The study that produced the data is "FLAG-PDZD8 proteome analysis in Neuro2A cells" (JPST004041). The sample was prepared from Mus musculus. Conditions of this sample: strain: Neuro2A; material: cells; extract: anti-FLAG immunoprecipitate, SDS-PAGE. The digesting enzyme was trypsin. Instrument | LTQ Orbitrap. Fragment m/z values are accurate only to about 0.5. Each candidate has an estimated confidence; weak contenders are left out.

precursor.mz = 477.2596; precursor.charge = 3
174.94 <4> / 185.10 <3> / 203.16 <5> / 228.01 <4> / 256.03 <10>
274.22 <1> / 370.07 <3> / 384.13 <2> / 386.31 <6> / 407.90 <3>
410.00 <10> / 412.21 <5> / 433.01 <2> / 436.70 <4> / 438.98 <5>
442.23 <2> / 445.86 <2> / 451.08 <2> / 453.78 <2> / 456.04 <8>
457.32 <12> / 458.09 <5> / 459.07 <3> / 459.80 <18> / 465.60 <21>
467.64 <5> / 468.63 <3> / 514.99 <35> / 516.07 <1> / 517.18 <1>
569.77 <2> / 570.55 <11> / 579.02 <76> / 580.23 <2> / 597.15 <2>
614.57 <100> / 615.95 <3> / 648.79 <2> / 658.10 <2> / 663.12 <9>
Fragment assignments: 407.90: y7++; 457.32: y8++ +V; 514.99: y9++ +D; 579.02: y10++ +Q; 614.57: y11++ +A; 410.00: y11+++; 203.16: b2 +DS; 185.10: b2-H2O; 256.03: b3-H2O; 384.13: b4-H2O
Best hit: DSAQDVQAKQVLK, confident, 99%
Mods: none | Formula: C60H104N18O22 | Calculated monoisotopic mass: 1428.7573 Da | Error: -0.2 ppm | Bonds covered: 5 of 12 | From protein: Protein flightless-1 homolog (Flii, Q9JJ28) | Taxon: Mus musculus | Residues the ladder does not order: D1-S2, Q7-K13